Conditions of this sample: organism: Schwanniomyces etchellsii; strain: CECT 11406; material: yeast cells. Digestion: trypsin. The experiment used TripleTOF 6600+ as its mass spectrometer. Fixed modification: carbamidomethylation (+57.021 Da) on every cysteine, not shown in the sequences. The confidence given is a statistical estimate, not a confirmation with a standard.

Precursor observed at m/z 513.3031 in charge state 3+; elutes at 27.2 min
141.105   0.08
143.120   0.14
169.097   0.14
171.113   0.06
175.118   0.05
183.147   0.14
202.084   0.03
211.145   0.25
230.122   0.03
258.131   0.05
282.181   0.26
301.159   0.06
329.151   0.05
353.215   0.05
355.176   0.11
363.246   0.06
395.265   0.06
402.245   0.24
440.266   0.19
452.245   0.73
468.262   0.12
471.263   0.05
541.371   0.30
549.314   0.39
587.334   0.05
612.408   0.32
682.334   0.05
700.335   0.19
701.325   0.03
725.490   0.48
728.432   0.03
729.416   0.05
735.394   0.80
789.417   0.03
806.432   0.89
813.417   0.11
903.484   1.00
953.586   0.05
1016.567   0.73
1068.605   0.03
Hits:
  AVSNVNDIIAPALIK [firm]
PTMs: none | Mass error: -0.0 ppm | Share of listed intensity explained: 24% | Bond coverage: 7 of 14 | Observed mass: 1536.887 Da
Ion assignments:
141.105   0.08 (unassigned)
143.120   0.14 (a2)
169.097   0.14 (unassigned)
171.113   0.06 (b2)
175.118   0.05 (unassigned)
183.147   0.14 (unassigned)
202.084   0.03 (unassigned)
211.145   0.25 (unassigned)
230.122   0.03 (unassigned)
258.131   0.05 (unassigned)
282.181   0.26 (int IAP)
301.159   0.06 (unassigned)
329.151   0.05 (unassigned)
353.215   0.05 (unassigned)
355.176   0.11 (unassigned)
363.246   0.06 (y7^2+)
395.265   0.06 (int IIAP)
402.245   0.24 (unassigned)
440.266   0.19 (unassigned)
452.245   0.73 (unassigned)
468.262   0.12 (unassigned)
471.263   0.05 (b5)
541.371   0.30 (y5)
549.314   0.39 (unassigned)
587.334   0.05 (unassigned)
612.408   0.32 (y6)
682.334   0.05 (unassigned)
700.335   0.19 (b7)
701.325   0.03 (unassigned)
725.490   0.48 (y7)
728.432   0.03 (unassigned)
729.416   0.05 (unassigned)
735.394   0.80 (unassigned)
789.417   0.03 (unassigned)
806.432   0.89 (unassigned)
813.417   0.11 (b8)
903.484   1.00 (unassigned)
953.586   0.05 (y9)
1016.567   0.73 (unassigned)
1068.605   0.03 (unassigned)